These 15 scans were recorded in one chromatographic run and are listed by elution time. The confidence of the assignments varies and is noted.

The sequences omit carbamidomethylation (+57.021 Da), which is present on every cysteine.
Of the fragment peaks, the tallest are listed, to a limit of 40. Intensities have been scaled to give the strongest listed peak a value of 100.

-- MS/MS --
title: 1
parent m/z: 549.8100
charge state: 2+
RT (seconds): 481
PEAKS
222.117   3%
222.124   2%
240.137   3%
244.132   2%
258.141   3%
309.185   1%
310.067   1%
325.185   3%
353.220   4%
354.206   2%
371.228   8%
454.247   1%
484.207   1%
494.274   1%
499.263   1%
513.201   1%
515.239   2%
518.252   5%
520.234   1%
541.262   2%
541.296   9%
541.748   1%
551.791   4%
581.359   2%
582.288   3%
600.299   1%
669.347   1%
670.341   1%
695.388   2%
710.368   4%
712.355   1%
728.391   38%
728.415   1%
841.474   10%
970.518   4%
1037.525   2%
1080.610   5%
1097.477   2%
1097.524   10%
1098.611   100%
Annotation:
| m/z | ion |
|---|---|
| 518.252 | y4 |
| 728.391 | y6 +PL |
| 841.474 | y7 +I |
| 970.518 | y8 +E |
| 258.141 | b2 +KE |
| 371.228 | b3 +I |
| 581.359 | b5 +PL |
| 240.137 | b2-18 |
| 353.220 | b3-18 |
| 354.206 | b3-17 |
| 541.296 | precursor-17(2+) |
| 1098.611 | precursor |
| 325.185 | int(PLN) |
| 582.288 | int(PLNQE) |
Top hit: KEIPLNQEK - 99%
Modified residues: none | Elemental formula: C48H83N13O16 | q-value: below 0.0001 | Organism: Akkermansia muciniphila

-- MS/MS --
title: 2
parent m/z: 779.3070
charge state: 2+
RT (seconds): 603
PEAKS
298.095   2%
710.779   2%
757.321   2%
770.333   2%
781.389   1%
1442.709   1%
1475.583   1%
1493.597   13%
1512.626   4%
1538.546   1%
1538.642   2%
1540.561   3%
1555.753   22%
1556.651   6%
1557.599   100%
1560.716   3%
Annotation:
| m/z | ion |
|---|---|
| 710.779 | y11(2+) |
| 298.095 | b2 +HC |
| 1557.599 | precursor |
Top hit: HCM[Oxidation]MMENVNYGR - 25% or HCMM[Oxidation]MENVNYGR - 20% or HCMMM[Oxidation]ENVNYGR - 15% or other - 40%
The peaks do not settle the modification site.

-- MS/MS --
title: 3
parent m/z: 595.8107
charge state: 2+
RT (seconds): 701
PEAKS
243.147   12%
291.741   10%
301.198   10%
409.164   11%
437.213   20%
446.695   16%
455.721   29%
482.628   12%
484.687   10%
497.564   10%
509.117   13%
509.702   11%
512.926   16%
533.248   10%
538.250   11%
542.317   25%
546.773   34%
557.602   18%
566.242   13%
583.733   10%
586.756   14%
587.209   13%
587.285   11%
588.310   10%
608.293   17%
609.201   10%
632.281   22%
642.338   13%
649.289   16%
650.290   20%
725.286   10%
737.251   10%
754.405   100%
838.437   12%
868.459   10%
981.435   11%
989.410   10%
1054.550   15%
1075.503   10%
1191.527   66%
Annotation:
| m/z | ion |
|---|---|
| 754.405 | y8 |
| 437.213 | b4 |
| 649.289 | b6 +PD |
Top hit: HGLEPDGPLAGK - 60% or other - 40%

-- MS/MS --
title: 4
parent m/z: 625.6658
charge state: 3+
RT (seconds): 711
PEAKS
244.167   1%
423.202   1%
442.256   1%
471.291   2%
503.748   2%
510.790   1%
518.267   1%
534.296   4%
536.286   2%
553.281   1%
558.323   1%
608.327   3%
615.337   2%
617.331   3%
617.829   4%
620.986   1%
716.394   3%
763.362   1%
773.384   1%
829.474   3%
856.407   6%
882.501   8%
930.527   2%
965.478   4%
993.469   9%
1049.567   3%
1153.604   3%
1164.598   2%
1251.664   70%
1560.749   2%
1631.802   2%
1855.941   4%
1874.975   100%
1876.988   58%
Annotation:
| m/z | ion |
|---|---|
| 244.167 | y2 +PK |
| 558.323 | y5 +LNS |
| 882.501 | y8 +PLN |
| 856.407 | b8 |
| 993.469 | b9 +H |
| 1631.802 | b15 |
| 965.478 | a9 |
Top hit: ERIEEAAGHPLNLNSPK - 90%
Modified residues: none | Elemental formula: C80H131N25O27 | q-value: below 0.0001 | Organism: Akkermansia muciniphila

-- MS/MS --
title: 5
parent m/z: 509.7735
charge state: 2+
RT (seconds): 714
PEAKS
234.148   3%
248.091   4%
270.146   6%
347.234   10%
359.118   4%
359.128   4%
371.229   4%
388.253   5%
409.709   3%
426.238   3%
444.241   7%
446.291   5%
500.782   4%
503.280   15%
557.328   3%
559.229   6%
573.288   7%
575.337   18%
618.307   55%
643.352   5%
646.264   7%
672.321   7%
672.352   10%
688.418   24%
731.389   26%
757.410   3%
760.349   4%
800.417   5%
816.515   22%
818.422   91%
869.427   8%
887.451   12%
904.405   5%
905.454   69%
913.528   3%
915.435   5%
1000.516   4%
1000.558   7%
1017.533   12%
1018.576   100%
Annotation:
| m/z | ion |
|---|---|
| 388.253 | y3 +QIK |
| 503.280 | y4 +D |
| 618.307 | y5 +D |
| 731.389 | y6 +I |
| 818.422 | y7 +S |
| 905.454 | y8 +S |
| 371.229 | y3-17 |
| 800.417 | y7-18 |
| 270.146 | b3-18 |
| 359.118 | int(DDQ) |
Top hit: LSSIDDQIK - 99%
Modified residues: none | Elemental formula: C43H75N11O17 | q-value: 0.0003 | Organism: Akkermansia muciniphila

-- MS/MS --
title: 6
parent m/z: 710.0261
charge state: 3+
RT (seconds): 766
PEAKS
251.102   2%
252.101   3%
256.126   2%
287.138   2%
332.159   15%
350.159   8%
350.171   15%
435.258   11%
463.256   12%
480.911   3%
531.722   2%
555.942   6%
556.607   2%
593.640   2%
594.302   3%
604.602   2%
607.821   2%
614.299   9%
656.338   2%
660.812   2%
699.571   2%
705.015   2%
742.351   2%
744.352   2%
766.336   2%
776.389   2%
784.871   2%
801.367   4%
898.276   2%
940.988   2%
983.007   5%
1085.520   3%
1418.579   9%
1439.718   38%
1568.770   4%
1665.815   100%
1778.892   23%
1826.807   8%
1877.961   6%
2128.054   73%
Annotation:
| m/z | ion |
|---|---|
| 614.299 | y5 |
| 742.351 | y6 +Q |
| 1085.520 | y9 +TEL |
| 1439.718 | y12 +PEK |
| 1568.770 | y13 +E |
| 1665.815 | y14 +P |
| 1778.892 | y15 +I |
| 593.640 | y15(3+) |
| 1877.961 | y16 +V |
| 983.007 | y17(2+) +S |
| 251.102 | b2 +YS |
| 350.171 | b3 +V |
| 463.256 | b4 +I |
| 332.159 | b3-18 |
| 435.258 | a4 |
| 2128.054 | precursor |
Top hit: YSVIPEPEKTELQHNSTR - 99%
Modified residues: none | Elemental formula: C92H146N26O32 | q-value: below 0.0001 | Organism: Akkermansia muciniphila

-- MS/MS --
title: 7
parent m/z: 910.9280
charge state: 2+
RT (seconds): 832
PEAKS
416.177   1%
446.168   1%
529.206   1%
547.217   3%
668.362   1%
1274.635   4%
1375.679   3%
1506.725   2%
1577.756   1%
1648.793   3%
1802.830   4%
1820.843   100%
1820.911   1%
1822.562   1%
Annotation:
| m/z | ion |
|---|---|
| 668.362 | y6 |
| 1274.635 | y12 |
| 1375.679 | y13 +T |
| 1506.725 | y14 +M |
| 1577.756 | y15 +A |
| 1648.793 | y16 +A |
| 446.168 | b5 |
| 547.217 | b6 +T |
| 529.206 | b6-18 |
| 1820.843 | precursor |
Top hit: GDAAMTPSHEGVASYLSK - 90%
Modified residues: none | Elemental formula: C77H121N21O28S | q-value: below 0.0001 | Organism: Akkermansia muciniphila

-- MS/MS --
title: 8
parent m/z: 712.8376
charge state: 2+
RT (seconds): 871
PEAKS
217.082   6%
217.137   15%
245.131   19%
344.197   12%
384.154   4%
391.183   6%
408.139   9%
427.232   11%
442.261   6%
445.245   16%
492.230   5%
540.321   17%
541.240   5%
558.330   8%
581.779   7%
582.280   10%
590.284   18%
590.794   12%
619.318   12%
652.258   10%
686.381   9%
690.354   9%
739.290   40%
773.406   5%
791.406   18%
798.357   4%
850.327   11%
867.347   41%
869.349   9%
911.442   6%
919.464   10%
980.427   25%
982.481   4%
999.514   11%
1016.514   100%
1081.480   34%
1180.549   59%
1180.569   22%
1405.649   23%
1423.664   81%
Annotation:
| m/z | ion |
|---|---|
| 391.183 | y3 +DEK |
| 492.230 | y4 +T |
| 652.258 | y5 +C |
| 739.290 | y6 +S |
| 867.347 | y7 +Q |
| 980.427 | y8 +L |
| 1081.480 | y9 +T |
| 541.240 | y9(2+) |
| 1180.549 | y10 +V |
| 245.131 | b2 +MI |
| 344.197 | b3 +V |
| 445.245 | b4 +T |
| 558.330 | b5 +L |
| 686.381 | b6 +Q |
| 850.327 | y7-17 |
| 581.779 | y10-18(2+) |
| 427.232 | b4-18 |
| 540.321 | b5-18 |
| 217.137 | a2 |
| 217.082 | int(TD) |
| 442.261 | int(VTLQ) |
| 582.280 | y10-18(2+) 13C |
Top hit: MIVTLQSCTDEK - 99%
Modified residues: only the fixed ones | Elemental formula: C58H101N15O22S2 | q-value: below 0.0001 | Organism: Akkermansia muciniphila

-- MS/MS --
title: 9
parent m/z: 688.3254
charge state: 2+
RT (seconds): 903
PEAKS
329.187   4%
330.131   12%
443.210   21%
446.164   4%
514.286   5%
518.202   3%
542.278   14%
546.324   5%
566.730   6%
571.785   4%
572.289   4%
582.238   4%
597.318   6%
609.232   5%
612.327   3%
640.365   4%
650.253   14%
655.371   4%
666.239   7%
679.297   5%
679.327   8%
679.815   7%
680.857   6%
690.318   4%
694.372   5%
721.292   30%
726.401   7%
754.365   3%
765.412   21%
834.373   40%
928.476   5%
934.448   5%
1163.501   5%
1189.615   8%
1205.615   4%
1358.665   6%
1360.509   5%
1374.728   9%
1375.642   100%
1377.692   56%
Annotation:
| m/z | ion |
|---|---|
| 650.253 | y5 |
| 721.292 | y6 +A |
| 834.373 | y7 +L |
| 1163.501 | y10 +DDV |
| 443.210 | b4 |
| 542.278 | b5 +V |
| 655.371 | b6 +L |
| 726.401 | b7 +A |
| 514.286 | a5 |
| 679.327 | precursor-18(2+) |
| 679.815 | precursor-17(2+) |
| 1375.642 | precursor |
| 330.131 | int(VDD) |
Top hit: LVDDVLACDEAR - 90%
Modified residues: only the fixed ones | Elemental formula: C56H94N16O22S | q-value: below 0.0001 | Organism: Akkermansia muciniphila

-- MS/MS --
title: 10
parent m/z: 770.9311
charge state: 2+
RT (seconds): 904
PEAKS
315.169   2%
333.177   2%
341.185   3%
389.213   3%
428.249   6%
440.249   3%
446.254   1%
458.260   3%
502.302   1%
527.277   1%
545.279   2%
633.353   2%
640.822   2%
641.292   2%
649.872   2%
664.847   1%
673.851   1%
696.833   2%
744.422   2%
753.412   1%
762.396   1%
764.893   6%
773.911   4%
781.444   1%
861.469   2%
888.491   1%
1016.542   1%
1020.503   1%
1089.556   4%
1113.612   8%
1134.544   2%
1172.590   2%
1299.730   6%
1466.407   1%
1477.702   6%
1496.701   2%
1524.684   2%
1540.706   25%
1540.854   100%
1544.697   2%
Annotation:
| m/z | ion |
|---|---|
| 333.177 | y3 +EGK |
| 446.254 | y4 +L |
| 888.491 | y8 |
| 1113.612 | y11 +PGA |
| 649.872 | y13(2+) +GK |
| 428.249 | b4 |
| 315.169 | y3-18 |
| 1540.854 | precursor |
Top hit: LEGKPGATDILLEGK - 90%
Modified residues: none | Elemental formula: C68H117N17O23 | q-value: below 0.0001 | Organism: Akkermansia muciniphila

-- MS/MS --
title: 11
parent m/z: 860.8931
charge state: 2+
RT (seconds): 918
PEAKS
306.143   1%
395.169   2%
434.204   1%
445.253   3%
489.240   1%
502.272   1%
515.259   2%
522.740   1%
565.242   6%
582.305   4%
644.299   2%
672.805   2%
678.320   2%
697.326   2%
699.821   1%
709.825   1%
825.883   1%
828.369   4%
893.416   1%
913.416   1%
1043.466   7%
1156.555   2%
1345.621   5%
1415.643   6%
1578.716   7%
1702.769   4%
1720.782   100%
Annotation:
| m/z | ion |
|---|---|
| 445.253 | y4 |
| 582.305 | y5 +H |
| 697.326 | y6 +D |
| 828.369 | y7 +M |
| 1043.466 | y9 +SQ |
| 1156.555 | y10 +I |
| 644.299 | y11(2+) +M |
| 672.805 | y12(2+) +G |
| 1415.643 | y13 +A |
| 1578.716 | y14 +Y |
| 306.143 | b3 +AAY |
| 434.204 | b5 +AG |
| 565.242 | b6 +M |
| 678.320 | b7 +I |
| 893.416 | b9 +SQ |
| 699.821 | y13-17(2+) |
| 1720.782 | precursor |
Top hit: AAYAGMISQMDHNVGR - 99%
Modified residues: none | Elemental formula: C71H113N23O23S2 | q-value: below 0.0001 | Organism: Akkermansia muciniphila

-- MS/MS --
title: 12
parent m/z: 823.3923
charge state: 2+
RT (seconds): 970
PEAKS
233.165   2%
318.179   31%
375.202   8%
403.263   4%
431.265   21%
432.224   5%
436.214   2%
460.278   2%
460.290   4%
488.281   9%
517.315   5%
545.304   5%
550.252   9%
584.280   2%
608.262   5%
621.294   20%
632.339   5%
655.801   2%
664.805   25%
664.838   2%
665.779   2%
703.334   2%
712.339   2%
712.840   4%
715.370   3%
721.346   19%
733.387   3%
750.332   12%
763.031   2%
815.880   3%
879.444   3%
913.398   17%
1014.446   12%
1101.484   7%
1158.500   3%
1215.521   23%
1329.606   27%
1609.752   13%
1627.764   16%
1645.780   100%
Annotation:
| m/z | ion |
|---|---|
| 436.214 | y4 |
| 550.252 | y5 +N |
| 621.294 | y6 +A |
| 750.332 | y7 +E |
| 913.398 | y8 +Y |
| 1014.446 | y9 +T |
| 1101.484 | y10 +S |
| 1158.500 | y11 +G |
| 1215.521 | y12 +G |
| 608.262 | y12(2+) |
| 664.805 | y13(2+) +I |
| 721.346 | y14(2+) +I |
| 318.179 | b3 +GFI |
| 431.265 | b4 +I |
| 488.281 | b5 +G |
| 545.304 | b6 +G |
| 632.339 | b7 +S |
| 733.387 | b8 +T |
| 655.801 | y13-18(2+) |
| 712.339 | y14-18(2+) |
| 712.840 | y14-17(2+) |
| 715.370 | b8-18 |
| 460.290 | a5 |
| 517.315 | a6 |
| 1645.780 | precursor |
Top hit: GFIIGGSTYEANSSSR - 99%
Modified residues: none | Elemental formula: C70H108N20O26 | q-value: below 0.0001 | Organism: Akkermansia muciniphila

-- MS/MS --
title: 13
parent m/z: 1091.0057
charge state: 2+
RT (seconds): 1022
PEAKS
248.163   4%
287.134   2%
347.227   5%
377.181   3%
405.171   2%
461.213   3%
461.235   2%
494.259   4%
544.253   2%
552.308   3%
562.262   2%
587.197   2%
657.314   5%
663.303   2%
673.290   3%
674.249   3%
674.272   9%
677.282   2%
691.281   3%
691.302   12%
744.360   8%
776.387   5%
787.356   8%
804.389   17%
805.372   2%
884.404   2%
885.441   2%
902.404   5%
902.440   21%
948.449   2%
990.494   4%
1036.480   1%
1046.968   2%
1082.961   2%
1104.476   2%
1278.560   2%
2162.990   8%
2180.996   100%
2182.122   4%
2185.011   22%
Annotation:
| m/z | ion |
|---|---|
| 248.163 | y2 +TK |
| 347.227 | y3 +V |
| 494.259 | y4 +M[Oxidation] |
| 744.360 | y6 +SY |
| 902.440 | y8 +GT |
| 1104.476 | y10 +SD |
| 1278.560 | y12 +SS |
| 287.134 | b3 +TNA |
| 562.262 | b6 +FGA |
| 691.302 | b7 +E |
| 804.389 | b8 +L |
| 990.494 | b10 +VS |
| 884.404 | y8-18 |
| 544.253 | b6-18 |
| 673.290 | b7-18 |
| 674.272 | b7-17 |
| 787.356 | b8-17 |
| 885.441 | b9-18 |
| 2180.996 | precursor |
Top hit: TNAFGAELVSSSDGTSYM[Oxidation]VTK - 99%
Modified residues: oxidation on M18 | Elemental formula: C92H145N23O36S | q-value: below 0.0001 | Organism: Akkermansia muciniphila

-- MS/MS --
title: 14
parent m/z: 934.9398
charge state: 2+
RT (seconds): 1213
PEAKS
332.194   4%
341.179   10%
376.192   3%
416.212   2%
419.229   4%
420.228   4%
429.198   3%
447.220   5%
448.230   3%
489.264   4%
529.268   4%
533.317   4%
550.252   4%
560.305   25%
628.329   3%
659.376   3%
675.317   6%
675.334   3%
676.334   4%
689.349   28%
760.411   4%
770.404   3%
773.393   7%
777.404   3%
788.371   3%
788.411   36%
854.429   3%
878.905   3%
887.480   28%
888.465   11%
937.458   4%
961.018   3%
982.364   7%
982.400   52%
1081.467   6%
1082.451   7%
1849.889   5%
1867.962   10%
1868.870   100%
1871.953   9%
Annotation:
| m/z | ion |
|---|---|
| 982.400 | y8 |
| 1081.467 | y9 +V |
| 332.194 | b3 +IFA |
| 447.220 | b4 +D |
| 560.305 | b5 +L |
| 689.349 | b6 +E |
| 788.411 | b7 +V |
| 887.480 | b8 +V |
| 770.404 | b7-18 |
| 419.229 | a4 |
| 1868.870 | precursor |
| 429.198 | int(ADLE) |
Top hit: IFADLEVVPDEEYSDK - 90%
Modified residues: none | Elemental formula: C84H125N17O31 | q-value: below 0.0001 | Organism: Akkermansia muciniphila

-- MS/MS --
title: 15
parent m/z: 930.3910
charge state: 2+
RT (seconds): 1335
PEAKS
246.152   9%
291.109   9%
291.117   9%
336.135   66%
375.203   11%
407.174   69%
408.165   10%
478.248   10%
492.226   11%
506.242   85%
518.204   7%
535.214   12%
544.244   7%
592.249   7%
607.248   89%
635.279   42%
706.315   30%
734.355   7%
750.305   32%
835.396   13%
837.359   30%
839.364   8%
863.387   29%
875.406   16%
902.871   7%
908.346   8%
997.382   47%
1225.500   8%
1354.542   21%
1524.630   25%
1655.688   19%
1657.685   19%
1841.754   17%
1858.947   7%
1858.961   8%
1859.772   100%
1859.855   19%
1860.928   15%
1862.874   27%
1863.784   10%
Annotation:
| m/z | ion |
|---|---|
| 246.152 | y2 +AR |
| 492.226 | y4 +MD |
| 607.248 | y5 +D |
| 706.315 | y6 +V |
| 837.359 | y7 +M |
| 997.382 | y8 +C |
| 1225.500 | y10 +DI |
| 1354.542 | y11 +E |
| 1524.630 | y13 +AV |
| 1655.688 | y14 +M |
| 336.135 | b3 +GFM |
| 407.174 | b4 +A |
| 506.242 | b5 +V |
| 635.279 | b6 +E |
| 750.305 | b7 +D |
| 863.387 | b8 +I |
| 478.248 | a5 |
| 835.396 | a8 |
| 1859.772 | precursor |
Top hit: GFMAVEDICMVDMDAR - 99%
Modified residues: only the fixed ones | Elemental formula: C76H122N20O26S4 | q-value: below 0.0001 | Organism: Akkermansia muciniphila

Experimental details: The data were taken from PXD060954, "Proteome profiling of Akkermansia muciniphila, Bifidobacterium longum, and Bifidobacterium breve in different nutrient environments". Sample organism: Akkermansia muciniphila ATCC BAA-835. Experimental condition: strain: ATCC BAA-835; treatment: monoculture; medium: BHI base medium; material: cell pellet; time: 24 h. Digestion protease: trypsin. Instrument: timsTOF Pro.